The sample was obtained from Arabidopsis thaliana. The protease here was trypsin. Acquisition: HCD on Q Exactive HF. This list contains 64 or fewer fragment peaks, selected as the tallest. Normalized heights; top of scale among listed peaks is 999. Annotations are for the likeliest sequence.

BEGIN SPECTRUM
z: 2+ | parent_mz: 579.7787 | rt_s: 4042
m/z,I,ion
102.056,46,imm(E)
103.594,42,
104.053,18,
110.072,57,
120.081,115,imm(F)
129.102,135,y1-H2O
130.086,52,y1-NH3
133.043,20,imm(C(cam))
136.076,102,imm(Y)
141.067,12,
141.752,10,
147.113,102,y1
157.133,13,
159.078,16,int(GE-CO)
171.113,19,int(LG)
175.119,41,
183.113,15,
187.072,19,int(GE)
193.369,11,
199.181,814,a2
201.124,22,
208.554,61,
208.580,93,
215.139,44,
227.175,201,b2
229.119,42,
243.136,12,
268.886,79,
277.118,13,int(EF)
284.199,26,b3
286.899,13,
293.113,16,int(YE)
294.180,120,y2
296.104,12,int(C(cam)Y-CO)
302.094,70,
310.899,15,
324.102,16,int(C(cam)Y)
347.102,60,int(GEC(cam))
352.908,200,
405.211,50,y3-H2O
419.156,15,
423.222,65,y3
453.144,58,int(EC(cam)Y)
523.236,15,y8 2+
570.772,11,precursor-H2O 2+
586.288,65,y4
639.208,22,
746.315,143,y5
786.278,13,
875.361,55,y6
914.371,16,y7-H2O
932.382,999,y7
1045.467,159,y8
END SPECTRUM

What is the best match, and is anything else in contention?
LLGEC(cam)YEFK (0.99)

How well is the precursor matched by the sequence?
The m/z should be 579.7786 in theory, so the error is +0.1 ppm.

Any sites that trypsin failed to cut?
Missed sites: 0.

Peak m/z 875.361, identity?
The peak at m/z 875.361 is y6: the last 6 residues (ECYEFK), charge 1+.

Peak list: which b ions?
b2 and b3.